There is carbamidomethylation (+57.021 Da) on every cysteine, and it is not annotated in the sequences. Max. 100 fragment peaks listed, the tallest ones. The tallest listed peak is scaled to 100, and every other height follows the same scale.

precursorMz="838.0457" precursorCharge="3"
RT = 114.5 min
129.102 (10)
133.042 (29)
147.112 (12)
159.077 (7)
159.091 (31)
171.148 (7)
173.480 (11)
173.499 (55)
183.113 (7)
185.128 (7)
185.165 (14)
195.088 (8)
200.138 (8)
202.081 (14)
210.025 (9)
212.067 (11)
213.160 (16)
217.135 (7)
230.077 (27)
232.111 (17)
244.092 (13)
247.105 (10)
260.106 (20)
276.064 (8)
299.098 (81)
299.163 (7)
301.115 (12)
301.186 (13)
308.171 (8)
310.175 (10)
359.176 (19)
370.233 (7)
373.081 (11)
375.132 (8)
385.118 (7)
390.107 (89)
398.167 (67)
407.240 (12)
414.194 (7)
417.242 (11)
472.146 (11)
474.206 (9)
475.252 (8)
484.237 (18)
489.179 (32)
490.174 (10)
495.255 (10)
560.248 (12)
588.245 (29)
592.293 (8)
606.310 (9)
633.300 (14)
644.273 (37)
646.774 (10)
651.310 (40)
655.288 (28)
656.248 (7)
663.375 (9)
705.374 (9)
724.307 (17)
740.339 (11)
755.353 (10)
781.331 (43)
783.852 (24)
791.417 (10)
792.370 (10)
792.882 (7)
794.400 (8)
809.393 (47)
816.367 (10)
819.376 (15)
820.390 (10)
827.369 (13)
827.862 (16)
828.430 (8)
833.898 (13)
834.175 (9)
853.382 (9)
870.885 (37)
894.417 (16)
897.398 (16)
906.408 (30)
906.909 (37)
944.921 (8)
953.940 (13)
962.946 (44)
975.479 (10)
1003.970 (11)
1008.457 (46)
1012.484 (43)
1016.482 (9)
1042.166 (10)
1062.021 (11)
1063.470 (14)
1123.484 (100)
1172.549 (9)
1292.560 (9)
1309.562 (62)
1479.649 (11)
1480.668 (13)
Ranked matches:
1. NDCVVLASSSGLWN[Deamidated]NIHCSSYK (98%)
Monoisotopic mass: 2511.1159 Da | Precursor mass error: -0.2 ppm | Share of listed intensity explained: 59% | Residues the ladder does not order: N1-D2, G11-L12
Peak identities: 129.102 y1-H2O; 133.042 imm. C(cam); 147.112 y1; 159.077 internal AS; 159.091 imm. W; 185.128 internal LA; 185.165 internal VL-CO; 202.081 a2; 212.067 b2-H2O; 213.160 internal VL; 230.077 b2; 232.111 internal CV-CO; 260.106 internal CV; 276.064 internal DC; 310.175 y2; 359.176 internal CVV; 373.081 b3-NH3; 375.132 internal DCV; 390.107 b3; 472.146 b4-NH3; 484.237 y4; 489.179 b4; 560.248 a5; 588.245 b5; 644.273 y5; 646.774 y10-NH3++; 655.288 y10++; 740.339 y12++; 781.331 y6; 783.852 y13++; 827.369 y14++; 870.885 y15++; 894.417 y7; 897.398 y16-H2O++; 906.408 y16++; 906.909 y16++ M+1; 953.940 y17-H2O++; 962.946 y17++; 1003.970 y18-NH3++; 1008.457 y8; 1012.484 y18++; 1062.021 y19++; 1123.484 y9; 1309.562 y10; 1479.649 y12

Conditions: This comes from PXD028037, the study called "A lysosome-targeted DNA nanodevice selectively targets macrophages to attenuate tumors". Source organism: Mus musculus. Digest: trypsin. MS/MS on Orbitrap Fusion Lumos, fragmentation by HCD.